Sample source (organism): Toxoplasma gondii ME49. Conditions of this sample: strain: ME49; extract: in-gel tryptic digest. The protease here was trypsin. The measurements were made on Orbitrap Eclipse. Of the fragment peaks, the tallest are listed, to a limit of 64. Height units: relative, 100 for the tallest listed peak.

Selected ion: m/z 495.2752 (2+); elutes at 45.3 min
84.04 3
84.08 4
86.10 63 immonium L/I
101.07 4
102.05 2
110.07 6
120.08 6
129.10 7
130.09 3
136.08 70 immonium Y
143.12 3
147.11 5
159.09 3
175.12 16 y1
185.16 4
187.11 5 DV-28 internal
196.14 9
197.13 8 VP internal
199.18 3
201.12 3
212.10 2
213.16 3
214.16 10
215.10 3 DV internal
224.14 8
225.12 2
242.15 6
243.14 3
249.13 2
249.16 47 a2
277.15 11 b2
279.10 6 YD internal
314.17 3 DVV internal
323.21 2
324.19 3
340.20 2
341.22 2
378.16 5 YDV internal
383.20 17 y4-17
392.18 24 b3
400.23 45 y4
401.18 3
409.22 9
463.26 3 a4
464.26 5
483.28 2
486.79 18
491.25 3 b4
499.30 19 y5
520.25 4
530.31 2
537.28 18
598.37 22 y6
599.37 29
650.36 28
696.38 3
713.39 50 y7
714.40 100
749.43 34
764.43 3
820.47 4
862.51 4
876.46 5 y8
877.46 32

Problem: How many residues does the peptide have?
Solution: Number of residues: 9.

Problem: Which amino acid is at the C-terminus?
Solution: Arginine, R.

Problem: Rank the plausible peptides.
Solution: LYDVVPGAR
Confidence: 0.99
Probably mixed in: QLVLQYAR (2+, m/z 495.79): 242.15 = b2 | 341.22 = b3 | 409.22 = y3 | 537.28 = y4 | 650.36 = y5 | 749.43 = y6 | 862.51 = y7